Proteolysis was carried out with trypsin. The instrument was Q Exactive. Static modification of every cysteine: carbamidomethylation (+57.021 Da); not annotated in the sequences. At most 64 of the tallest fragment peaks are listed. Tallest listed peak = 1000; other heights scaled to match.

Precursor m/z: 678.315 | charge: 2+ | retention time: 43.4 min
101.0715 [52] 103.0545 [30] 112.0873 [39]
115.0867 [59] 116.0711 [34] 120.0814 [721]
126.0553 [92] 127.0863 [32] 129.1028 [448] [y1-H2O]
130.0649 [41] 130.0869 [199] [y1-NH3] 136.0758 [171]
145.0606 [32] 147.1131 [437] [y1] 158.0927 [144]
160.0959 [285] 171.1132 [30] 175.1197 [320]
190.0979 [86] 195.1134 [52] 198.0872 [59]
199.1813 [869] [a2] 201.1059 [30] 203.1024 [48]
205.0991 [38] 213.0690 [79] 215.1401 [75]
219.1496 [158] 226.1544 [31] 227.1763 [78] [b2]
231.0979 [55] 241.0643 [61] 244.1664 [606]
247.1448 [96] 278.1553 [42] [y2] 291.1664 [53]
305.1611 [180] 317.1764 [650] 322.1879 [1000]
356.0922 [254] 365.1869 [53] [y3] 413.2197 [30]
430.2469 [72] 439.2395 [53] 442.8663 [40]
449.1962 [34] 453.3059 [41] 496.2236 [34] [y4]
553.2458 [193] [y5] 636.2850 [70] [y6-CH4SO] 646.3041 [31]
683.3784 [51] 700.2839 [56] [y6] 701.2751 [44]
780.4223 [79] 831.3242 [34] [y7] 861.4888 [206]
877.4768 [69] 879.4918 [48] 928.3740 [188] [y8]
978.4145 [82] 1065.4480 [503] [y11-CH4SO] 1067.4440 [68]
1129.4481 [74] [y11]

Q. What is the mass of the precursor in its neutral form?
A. 1354.615 Da, found by subtracting 1.00728 from the m/z and multiplying the difference by 2.

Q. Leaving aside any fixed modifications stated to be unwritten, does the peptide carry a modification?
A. Yes, oxidation on M8.

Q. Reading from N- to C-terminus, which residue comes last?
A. Lysine, K.

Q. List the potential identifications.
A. IISGGPMM(+15.99)GMSMK [probable]

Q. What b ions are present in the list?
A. b2.

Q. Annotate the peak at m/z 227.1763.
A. Peak m/z 227.1763 -> b2: the first 2 residues (II), charge 1+.

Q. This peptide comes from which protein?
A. Ion-translocating oxidoreductase complex subunit C (rnfC, A0A0B7GX01, Treponema phagedenis), residues 333 to 345.